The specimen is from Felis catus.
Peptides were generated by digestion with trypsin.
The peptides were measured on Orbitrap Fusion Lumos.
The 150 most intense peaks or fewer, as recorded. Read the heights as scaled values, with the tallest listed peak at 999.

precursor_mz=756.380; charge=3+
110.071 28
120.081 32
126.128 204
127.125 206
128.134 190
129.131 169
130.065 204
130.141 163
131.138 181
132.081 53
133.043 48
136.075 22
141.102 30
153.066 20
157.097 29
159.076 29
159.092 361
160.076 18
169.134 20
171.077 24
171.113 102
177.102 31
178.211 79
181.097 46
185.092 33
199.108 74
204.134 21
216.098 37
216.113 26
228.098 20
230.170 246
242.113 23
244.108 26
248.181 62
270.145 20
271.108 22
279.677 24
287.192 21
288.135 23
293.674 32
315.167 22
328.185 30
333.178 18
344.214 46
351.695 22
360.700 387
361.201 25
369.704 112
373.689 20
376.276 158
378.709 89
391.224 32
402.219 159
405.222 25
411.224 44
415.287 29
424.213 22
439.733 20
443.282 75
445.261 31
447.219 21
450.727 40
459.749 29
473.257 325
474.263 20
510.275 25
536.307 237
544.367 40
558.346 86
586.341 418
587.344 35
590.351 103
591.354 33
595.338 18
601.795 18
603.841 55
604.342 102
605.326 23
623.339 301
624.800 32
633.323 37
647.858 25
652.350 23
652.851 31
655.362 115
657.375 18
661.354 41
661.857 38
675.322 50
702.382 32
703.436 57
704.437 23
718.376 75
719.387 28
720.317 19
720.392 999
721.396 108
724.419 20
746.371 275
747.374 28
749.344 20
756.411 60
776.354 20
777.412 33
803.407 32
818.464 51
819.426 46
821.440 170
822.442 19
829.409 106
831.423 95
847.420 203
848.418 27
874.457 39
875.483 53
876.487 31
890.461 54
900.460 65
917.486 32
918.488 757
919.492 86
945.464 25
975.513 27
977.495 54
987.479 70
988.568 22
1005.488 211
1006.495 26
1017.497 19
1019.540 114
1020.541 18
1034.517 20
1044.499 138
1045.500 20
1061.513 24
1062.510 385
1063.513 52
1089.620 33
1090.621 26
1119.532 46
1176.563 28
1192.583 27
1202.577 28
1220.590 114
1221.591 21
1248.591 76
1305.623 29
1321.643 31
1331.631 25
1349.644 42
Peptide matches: {"[+229.1629]-GDAIC[+57.0215]TASGWTPTPSC[+57.0215]K[+229.1629]": "confident, 99%"}
Modified residues: a TMT 6/10/11-plex tag on the N-terminus, carbamidomethylation on C5, carbamidomethylation on C16 and a TMT 6/10/11-plex tag on K17; Organism: Felis catus; Observed mass: 2266.118 Da
What each peak is:
y1: 376.276
y2: 536.307
y3: 623.339
y4: 720.392
y4^2: 360.700
y5: 821.440
y5^2: 411.224
y6: 918.488
y6^2: 459.749
y7: 1019.540
y7^2: 510.275
b1: 287.192
b2: 402.219
b3: 473.257
b4: 586.341
b5: 746.371
b6: 847.420
b8: 1005.488
b9: 1062.510
b10: 1248.591
b11: 1349.644
y3-H2O: 605.326
y4-H2O: 702.382
y4-H2O^2: 351.695
b6-H2O: 829.409
b8-H2O: 987.479
b9-H2O: 1044.499
b11-H2O: 1331.631
a3: 445.261
a4: 558.346
a5: 718.376
a6: 819.426
a8: 977.495
a9: 1034.517
a10: 1220.590
a11: 1321.643
int. PS-CO: 157.097
int. AS: 159.076
int. TP-CO: 171.113
int. TP-H2O: 181.097
int. PS: 185.092
int. TP: 199.108
int. ASG: 216.098
int. GW-CO: 216.113
int. GW: 244.108
int. WT: 288.135
imm C(cam): 133.043
imm W: 159.092
intact tag: 230.170
reporter: 126.128
reporter: 127.125
reporter: 128.134
reporter: 129.131
reporter: 130.141
reporter: 131.138
y4^2 13C: 361.201
b3 13C: 474.263
b4 13C: 587.344
y4 13C: 721.396
b5 13C: 747.374
y5 13C: 822.442
b6 13C: 848.418
y6 13C: 919.492
b8 13C: 1006.495
y7 13C: 1020.541
b9-H2O 13C: 1045.500
b9 13C: 1063.513
a10 13C: 1221.591